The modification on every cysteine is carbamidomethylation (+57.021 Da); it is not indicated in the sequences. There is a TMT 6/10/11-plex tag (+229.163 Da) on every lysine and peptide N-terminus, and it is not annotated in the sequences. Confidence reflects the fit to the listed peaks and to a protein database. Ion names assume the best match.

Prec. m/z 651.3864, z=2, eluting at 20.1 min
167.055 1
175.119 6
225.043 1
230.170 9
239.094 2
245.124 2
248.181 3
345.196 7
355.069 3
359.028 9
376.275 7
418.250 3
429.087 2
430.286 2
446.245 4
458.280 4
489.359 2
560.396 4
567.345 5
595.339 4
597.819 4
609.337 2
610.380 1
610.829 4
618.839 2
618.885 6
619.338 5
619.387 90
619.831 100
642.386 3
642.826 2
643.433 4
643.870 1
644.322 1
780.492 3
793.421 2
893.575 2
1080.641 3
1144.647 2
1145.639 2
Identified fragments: precursor-CH4SO^2 = 619.387 | tag ion = 230.170 | b1 = 345.196 | y1 = 376.275 | a3 = 567.345 | y4-CH4SO = 643.433 | b3 = 595.339 | b2 = 458.280 | y3 = 560.396 | precursor-H2O^2 = 642.386 | y5-CH4SO = 780.492 | y2 = 489.359 | y6-CH4SO = 893.575 | a2 = 430.286
Putative peptide: DLHM(+15.99)AIK - very likely
Modified residues: oxidation on M4
Elemental formula: C52[13C]8H102N12[15N]2O15S
Calculated monoisotopic mass: 1300.7579 Da
Precursor error: +0.3 ppm
Share of listed intensity explained: 45%
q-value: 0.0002
Neutral mass: 1300.758 Da
Residues the ladder does not order: none

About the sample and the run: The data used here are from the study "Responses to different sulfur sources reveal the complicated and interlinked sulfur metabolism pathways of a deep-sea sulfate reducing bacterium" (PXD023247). The analysed material came from Oceanidesulfovibrio marinus. Sample details: run type: fraction series; strain: CS1; material: cells. The digestion used trypsin. Instrument: Q Exactive Plus, HCD.